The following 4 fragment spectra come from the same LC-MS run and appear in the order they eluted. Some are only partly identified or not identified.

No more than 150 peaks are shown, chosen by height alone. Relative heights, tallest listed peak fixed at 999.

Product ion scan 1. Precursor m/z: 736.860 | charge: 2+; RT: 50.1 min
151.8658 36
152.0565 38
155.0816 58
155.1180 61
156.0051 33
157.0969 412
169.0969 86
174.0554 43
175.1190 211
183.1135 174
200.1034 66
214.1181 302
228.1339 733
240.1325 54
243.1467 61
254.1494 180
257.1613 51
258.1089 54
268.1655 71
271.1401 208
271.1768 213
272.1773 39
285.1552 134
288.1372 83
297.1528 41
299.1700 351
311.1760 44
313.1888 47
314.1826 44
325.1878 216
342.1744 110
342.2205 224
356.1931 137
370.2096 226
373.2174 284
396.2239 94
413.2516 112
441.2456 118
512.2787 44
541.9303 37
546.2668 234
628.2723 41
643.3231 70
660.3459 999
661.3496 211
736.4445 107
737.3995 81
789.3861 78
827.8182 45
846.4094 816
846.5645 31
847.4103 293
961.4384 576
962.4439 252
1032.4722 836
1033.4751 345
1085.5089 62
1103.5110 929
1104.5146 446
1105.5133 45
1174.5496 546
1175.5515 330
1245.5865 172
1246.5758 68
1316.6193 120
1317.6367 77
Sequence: GVAAAAADGEPW(kyn)PTR
P(correct): 0.90
Monoisotopic mass: 1471.7056 Da
Intensity explained: 81%
Protein: Membrane-bound lytic murein transglycosylase B (mltB, Q1LQF8)
Residues: 319-333
Protein's organism: Cupriavidus metallidurans
Fragment annotation: 157.10 is b2, 175.12 is y1, 214.12 is internal AAA, 228.13 is b3, 258.11 is internal AAD, 271.18 is a4, 272.18 is a4 M+1, 285.16 is internal AAAA, 299.17 is b4, 313.19 is internal VAAA, 356.19 is y3-NH3, 370.21 is b5, 373.22 is y3, 413.25 is a6, 441.25 is b6, 512.28 is b7, 546.27 is y4-NH3, 643.32 is y5-NH3, 660.35 is y5, 661.35 is y5 M+1, 789.39 is y6, 846.41 is y7, 847.41 is y7 M+1, 961.44 is y8, 962.44 is y8 M+1, 1032.47 is y9, 1033.48 is y9 M+1, 1085.51 is y10-H2O, 1103.51 is y10, 1104.51 is y10 M+1, 1105.51 is y10 M+2, 1174.55 is y11, 1175.55 is y11 M+1, 1245.59 is y12, 1316.62 is y13

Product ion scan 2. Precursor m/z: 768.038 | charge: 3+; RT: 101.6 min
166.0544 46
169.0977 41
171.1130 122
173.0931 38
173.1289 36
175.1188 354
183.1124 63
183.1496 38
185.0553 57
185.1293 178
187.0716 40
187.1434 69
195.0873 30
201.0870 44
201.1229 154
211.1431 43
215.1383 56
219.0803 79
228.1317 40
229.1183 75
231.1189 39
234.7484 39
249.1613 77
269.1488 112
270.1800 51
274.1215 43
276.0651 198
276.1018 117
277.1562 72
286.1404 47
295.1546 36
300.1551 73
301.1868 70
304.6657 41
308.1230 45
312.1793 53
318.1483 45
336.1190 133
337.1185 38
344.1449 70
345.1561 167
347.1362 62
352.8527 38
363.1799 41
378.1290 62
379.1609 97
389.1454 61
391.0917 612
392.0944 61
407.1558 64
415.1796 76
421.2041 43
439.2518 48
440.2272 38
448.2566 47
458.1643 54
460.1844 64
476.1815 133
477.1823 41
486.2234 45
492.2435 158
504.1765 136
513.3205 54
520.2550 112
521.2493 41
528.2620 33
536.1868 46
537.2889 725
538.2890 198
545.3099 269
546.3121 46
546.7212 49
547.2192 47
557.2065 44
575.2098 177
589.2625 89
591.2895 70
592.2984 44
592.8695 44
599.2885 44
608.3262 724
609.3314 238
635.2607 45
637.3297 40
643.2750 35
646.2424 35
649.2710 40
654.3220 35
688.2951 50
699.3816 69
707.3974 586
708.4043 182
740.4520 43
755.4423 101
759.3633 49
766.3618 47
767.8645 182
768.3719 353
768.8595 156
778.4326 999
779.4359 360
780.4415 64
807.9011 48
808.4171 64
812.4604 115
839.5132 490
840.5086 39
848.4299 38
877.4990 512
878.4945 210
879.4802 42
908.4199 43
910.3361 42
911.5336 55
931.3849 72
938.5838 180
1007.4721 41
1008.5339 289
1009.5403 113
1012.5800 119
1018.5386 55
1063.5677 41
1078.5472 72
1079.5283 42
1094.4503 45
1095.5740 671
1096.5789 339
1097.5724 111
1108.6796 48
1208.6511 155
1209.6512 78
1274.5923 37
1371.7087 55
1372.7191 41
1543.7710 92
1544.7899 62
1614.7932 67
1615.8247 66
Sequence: ALC(cam)DDIAN(deam)GYISMVAVAPQHR
P(correct): 0.95
Monoisotopic mass: 2301.0882 Da
Intensity explained: 67%
Protein: GCN5-related N-acetyltransferase (Rmet_5884, Q1LAT3)
Residues: 58-78
Protein's organism: Cupriavidus metallidurans
Fragment annotation: 169.10 is internal AP, 171.11 is internal VA, 173.13 is internal IS-CO, 175.12 is y1, 183.11 is internal IS-H2O, 185.13 is b2, 187.07 is internal AN(deam), 201.12 is internal IS, 219.08 is internal SM, 229.12 is internal DI, 249.16 is internal YI-CO, 269.15 is y4 2+, 270.18 is internal VAV, 274.12 is internal LC(cam), 276.07 is internal C(cam)D, 277.16 is internal YI, 295.15 is y2-NH3, 300.16 is internal DIA, 304.67 is y5 2+, 312.18 is y2, 318.15 is internal SMV, 336.12 is internal N(deam)GY, 344.14 is internal DDI, 345.16 is b3, 363.18 is internal PQH, 389.15 is internal LC(cam)D, 391.09 is internal C(cam)DD, 392.09 is internal C(cam)DD M+1, 407.16 is internal AN(deam)GY, 415.18 is internal DDIA, 439.25 is y8 2+, 440.23 is y3, 460.18 is b4, 504.18 is internal LC(cam)DD, 520.26 is y4-NH3, 537.29 is y4, 538.29 is y4 M+1, 547.22 is a5, 557.21 is b5-H2O, 575.21 is b5, 591.29 is y5-NH3, 592.30 is y5-NH3 M+1, 608.33 is y5, 609.33 is y5 M+1, 688.30 is b6, 707.40 is y6, 708.40 is y6 M+1, 778.43 is y7, 779.44 is y7 M+1, 780.44 is y7 M+2, 807.90 is y15 2+, 877.50 is y8, 878.49 is y8 M+1, 931.38 is b9, 1008.53 is y9, 1009.54 is y9 M+1, 1078.55 is y10-NH3, 1094.45 is b10, 1095.57 is y10, 1096.58 is y10 M+1, 1208.65 is y11, 1209.65 is y11 M+1, 1371.71 is y12, 1372.72 is y12 M+1, 1543.77 is y14, 1614.79 is y15

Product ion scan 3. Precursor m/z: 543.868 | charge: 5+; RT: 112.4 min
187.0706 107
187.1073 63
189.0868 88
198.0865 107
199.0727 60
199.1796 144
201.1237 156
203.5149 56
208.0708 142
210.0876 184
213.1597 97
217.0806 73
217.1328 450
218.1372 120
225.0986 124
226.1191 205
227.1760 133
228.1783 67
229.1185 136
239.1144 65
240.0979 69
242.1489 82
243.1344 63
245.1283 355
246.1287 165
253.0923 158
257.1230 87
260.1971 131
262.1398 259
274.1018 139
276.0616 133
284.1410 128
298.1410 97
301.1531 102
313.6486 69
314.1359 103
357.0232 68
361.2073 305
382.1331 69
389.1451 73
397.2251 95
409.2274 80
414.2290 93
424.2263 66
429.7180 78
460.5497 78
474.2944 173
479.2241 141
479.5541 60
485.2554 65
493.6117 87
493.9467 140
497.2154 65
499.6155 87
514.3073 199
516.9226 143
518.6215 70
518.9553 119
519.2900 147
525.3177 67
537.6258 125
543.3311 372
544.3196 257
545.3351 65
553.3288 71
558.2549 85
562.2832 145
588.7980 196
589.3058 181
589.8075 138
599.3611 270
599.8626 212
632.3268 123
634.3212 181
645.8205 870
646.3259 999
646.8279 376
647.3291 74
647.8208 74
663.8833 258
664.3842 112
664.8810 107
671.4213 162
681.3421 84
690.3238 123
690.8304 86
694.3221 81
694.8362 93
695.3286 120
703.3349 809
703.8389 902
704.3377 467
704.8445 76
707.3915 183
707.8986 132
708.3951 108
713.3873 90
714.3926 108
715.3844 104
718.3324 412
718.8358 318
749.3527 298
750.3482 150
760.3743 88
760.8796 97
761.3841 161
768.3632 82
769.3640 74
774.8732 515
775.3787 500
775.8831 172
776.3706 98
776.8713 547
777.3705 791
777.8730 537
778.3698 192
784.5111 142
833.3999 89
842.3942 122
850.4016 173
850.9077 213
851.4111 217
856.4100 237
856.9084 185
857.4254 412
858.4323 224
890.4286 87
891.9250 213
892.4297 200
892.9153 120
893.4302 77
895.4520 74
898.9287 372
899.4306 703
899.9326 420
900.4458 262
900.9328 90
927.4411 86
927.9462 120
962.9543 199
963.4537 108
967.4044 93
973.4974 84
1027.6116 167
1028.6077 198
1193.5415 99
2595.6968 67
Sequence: GKDIFVEAH(cam)HEDLYAAIDC(cam)LVDK
P(correct): 0.20
Next best: GK(cam)DIFVEAHHEDLYAAIDC(cam)LVDK (confidence 0.20); GKDIFVEAHH(cam)EDLYAAIDC(cam)LVDK (confidence 0.20); GKDIFVE(cam)AHHEDLYAAIDC(cam)LVDK (confidence 0.05)
Fragment annotation for the first candidate: 262.14 is y2, 301.15 is b3, 361.21 is y3, 414.23 is b4, 474.29 is y4, 479.22 is b12 3+, 479.55 is b12 3+ M+1, 516.92 is b13 3+, 634.32 is y5, 718.33 is b12 2+, 718.84 is b12 2+ M+1, 749.35 is y6, 774.87 is b13 2+, 775.38 is b13 2+ M+1, 775.88 is b13 2+ M+2, 856.41 is b14 2+, 856.91 is b14 2+ M+1, 891.93 is b15 2+, 892.43 is b15 2+ M+1, 927.44 is b16 2+, 927.95 is b16 2+ M+1

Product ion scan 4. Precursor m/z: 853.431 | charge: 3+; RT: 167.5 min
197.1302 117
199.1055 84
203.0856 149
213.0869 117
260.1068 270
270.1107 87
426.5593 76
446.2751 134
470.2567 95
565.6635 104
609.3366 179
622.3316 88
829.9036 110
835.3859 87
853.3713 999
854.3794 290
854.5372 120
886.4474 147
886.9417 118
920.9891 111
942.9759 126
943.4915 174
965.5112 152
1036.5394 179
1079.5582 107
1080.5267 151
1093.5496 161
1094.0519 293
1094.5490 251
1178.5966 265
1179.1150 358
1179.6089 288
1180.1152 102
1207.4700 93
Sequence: AMGLDSVLIITDNLDENLYLASR + a sodium ion in place of a proton (+21.982 Da) (site open)
P(correct): 0.40
Fragment annotation: 203.09 is b2, 260.11 is b3, 446.28 is y4, 609.34 is y5, 829.90 is y14 2+, 886.45 is y15 2+, 886.94 is y15 2+ M+1, 942.98 is y16 2+, 965.51 is y8, 1080.53 is y9, 1093.55 is y19 2+, 1094.05 is y19 2+ M+1, 1094.55 is y19 2+ M+2, 1178.60 is y21 2+

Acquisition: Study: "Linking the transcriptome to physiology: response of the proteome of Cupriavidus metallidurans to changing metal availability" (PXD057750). Organism(s): Cupriavidus metallidurans CH34. Sample conditions: medium: Tris-buffered mineral salt medium with sodium gluconate. The sample was digested using trypsin. Recorded with HCD fragmentation (instrument: Orbitrap Exploris 480).